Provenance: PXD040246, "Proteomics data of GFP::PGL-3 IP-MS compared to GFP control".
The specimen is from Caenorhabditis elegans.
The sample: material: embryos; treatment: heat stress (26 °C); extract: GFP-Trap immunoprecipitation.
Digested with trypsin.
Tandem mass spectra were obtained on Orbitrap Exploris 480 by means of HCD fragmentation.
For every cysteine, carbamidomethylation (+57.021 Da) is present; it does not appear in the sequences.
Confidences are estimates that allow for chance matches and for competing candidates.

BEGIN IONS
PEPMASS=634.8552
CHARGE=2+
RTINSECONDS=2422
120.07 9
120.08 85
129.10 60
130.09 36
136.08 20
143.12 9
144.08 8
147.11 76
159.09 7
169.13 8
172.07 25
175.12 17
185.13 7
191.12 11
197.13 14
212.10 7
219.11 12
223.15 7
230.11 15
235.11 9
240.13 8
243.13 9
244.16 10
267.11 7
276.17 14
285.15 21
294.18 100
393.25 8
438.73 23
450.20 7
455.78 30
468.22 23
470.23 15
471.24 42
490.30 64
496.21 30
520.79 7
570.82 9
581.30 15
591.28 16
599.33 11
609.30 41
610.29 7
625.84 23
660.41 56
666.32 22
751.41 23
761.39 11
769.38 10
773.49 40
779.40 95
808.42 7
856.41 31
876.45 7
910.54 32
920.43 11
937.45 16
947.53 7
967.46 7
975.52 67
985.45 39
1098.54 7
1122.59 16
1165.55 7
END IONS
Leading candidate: AGTEHLGLPVFK, 99%
Precursor mass error: +2.7 ppm | Matched intensity: 73% | Cleavages seen: 11 of 11 | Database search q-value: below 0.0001 | Source protein: Succinate--CoA ligase [ADP/GDP-forming] subunit alpha, mitochondrial (sucl-1, P53596) | Measured neutral mass: 1267.696 Da
Marked peaks: 120.08 -> imm F, 129.10 -> y1-18, 130.09 -> y1-17, 147.11 -> y1, 169.13 -> int(PV-28), 197.13 -> int(PV), 212.10 -> b3-18, 230.11 -> b3, 267.11 -> int(EH), 276.17 -> y2-18, 294.18 -> y2, 393.25 -> y3, 438.73 -> b9^2, 455.78 -> y8^2, 468.22 -> a5, 490.30 -> y4, 496.21 -> b5, 570.82 -> y10^2, 581.30 -> a6, 591.28 -> b6-18, 599.33 -> y11^2, 609.30 -> b6, 625.84 -> precursor-18^2, 660.41 -> y6, 666.32 -> b7, 751.41 -> a8, 761.39 -> b8-18, 773.49 -> y7, 779.40 -> b8, 876.45 -> b9, 910.54 -> y8, 975.52 -> b10, 1122.59 -> b11